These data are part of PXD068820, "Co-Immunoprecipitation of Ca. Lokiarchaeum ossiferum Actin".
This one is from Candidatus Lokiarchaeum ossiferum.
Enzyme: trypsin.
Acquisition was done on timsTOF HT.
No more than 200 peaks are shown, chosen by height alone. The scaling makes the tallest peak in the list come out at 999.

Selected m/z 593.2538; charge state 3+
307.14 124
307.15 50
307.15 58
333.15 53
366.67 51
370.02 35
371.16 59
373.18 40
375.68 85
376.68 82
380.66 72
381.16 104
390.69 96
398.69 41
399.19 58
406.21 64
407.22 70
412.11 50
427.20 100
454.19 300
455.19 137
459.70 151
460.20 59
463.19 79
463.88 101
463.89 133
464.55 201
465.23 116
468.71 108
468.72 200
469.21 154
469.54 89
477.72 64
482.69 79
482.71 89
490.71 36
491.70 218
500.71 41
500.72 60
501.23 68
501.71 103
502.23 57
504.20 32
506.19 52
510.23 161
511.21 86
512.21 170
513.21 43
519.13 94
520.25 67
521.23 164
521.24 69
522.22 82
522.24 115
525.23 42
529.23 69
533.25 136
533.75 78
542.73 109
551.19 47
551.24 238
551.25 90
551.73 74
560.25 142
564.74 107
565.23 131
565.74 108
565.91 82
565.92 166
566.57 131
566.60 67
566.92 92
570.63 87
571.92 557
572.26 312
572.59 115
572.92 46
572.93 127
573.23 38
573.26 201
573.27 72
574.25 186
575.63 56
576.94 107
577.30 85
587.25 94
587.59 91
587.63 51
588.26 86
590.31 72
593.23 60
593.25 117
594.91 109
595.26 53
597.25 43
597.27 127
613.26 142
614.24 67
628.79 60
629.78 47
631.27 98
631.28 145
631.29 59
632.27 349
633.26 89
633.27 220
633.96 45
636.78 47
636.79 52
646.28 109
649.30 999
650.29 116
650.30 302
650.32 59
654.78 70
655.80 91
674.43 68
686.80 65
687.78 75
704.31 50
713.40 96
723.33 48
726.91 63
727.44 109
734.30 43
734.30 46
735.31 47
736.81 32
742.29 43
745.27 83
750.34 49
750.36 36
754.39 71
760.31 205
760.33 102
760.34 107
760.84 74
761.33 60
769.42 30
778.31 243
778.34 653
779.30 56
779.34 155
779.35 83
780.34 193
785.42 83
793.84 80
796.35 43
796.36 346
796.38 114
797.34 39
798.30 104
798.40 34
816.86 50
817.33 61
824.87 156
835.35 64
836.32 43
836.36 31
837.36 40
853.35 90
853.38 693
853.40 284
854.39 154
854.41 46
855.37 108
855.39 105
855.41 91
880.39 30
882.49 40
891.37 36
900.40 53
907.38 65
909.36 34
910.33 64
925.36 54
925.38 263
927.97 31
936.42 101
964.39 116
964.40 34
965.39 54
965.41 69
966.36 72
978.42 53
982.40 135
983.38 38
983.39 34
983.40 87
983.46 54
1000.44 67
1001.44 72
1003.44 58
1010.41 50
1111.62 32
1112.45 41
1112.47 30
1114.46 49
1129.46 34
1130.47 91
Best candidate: EERDTFM[Oxidation]GFQDVC[Carbamidomethyl]K (prob. 0.99)
Chemical formula: C74H112N20O27S2 | Monoisotopic mass: 1776.7447 Da | Mass error: -2.9 ppm | Explained intensity: 47% | Cleavages seen: 10 of 13 | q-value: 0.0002 | Protein: Crotonobetainyl-CoA reductase (NEF87_003131, A0ABY6HW85) | Location: 43-56 | Residues whose order the peaks leave open: R3-T5, C13-K14
Ions assigned: y2 at 307.14 | int(GFQ) at 333.15 | b6-H2O²⁺ at 380.66 | b6-NH3²⁺ at 381.16 | y6²⁺ at 398.69 | y3 at 406.21 | y7²⁺ at 427.20 | b7-H2O²⁺ at 454.19 | b7²⁺ at 463.19 | y8-CH4SO²⁺ at 468.72 | b8-H2O²⁺ at 482.69 | b8²⁺ at 491.70 | y8²⁺ at 500.72 | y8²⁺ M+1 at 501.23 | b4-H2O at 512.21 | b4-H2O M+1 at 513.21 | int(RDTF) at 520.25 | y4 at 521.23 | y4 M+1 at 522.24 | b9²⁺ at 565.23 | b9²⁺ M+1 at 565.74 | precursor-CH4SO³⁺ at 571.92 | precursor-CH4SO³⁺ M+1 at 572.26 | precursor-CH4SO³⁺ M+2 at 572.59 | precursor-CH4SO³⁺ M+3 at 572.93 | y9²⁺ at 574.25 | precursor-H2O³⁺ at 587.25 | precursor-H2O³⁺ M+1 at 587.59 | b5-H2O at 613.26 | b5-NH3 at 614.24 | b5 at 631.27 | y5-H2O at 631.28 | y5-NH3 at 632.27 | y5-NH3 M+1 at 633.27 | y5 at 649.30 | y5 M+1 at 650.30 | a6 at 750.34 | b6-H2O at 760.33 | y12²⁺ at 760.34 | y12²⁺ M+1 at 760.84 | b6-H2O M+1 at 761.33 | b6 at 778.34 | b6 M+1 at 779.34 | y6-NH3 at 779.35 | y6 at 796.36 | y13²⁺ at 824.87 | y7 at 853.38 | y7 M+1 at 854.39 | y7 M+2 at 855.39 | b7 at 925.38 | y8-CH4SO at 936.42 | b8-H2O at 964.39 | b8-H2O M+1 at 965.39 | b8 at 982.40 | y8-NH3 at 983.39 | b8 M+1 at 983.40 | b9-NH3 at 1112.45 | b9 at 1129.46 | y9-NH3 at 1130.47